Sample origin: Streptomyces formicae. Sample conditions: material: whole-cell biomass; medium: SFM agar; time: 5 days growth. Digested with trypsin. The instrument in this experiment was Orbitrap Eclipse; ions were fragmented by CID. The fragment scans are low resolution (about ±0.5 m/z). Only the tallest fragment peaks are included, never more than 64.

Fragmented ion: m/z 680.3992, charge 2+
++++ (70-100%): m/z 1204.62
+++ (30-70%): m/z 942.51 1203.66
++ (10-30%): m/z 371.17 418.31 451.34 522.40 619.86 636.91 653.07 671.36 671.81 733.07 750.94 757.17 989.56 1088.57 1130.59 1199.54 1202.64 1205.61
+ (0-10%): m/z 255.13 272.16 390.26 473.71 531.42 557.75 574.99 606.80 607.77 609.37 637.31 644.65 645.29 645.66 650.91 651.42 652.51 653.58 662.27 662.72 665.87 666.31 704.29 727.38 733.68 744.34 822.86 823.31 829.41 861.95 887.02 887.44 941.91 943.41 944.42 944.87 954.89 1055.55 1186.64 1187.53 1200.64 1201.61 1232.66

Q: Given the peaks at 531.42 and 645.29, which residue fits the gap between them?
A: The gap equals 113.87 and corresponds to asparagine (N), which has a residue mass of 114.04.

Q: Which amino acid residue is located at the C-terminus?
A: Arginine, symbol R.

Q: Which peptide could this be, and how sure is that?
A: (tmtpro)-LLNQSEVPR - 0.99

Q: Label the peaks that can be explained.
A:
y2	272.16
y3	371.17
y7	829.41
y8	942.51
b1	418.31
b2	531.42
b3	645.29
b6	989.56
b7	1088.57
y2-NH3	255.13
a1	390.26
precursor-H2O++	671.36
y8 M+1	943.41

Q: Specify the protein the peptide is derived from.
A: Acylhydrolase (KY5_6656c, A0A291QJN2), residues 412 to 420.

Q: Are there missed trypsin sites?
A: No.

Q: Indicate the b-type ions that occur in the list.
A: b1, b2, b3, b6 and b7.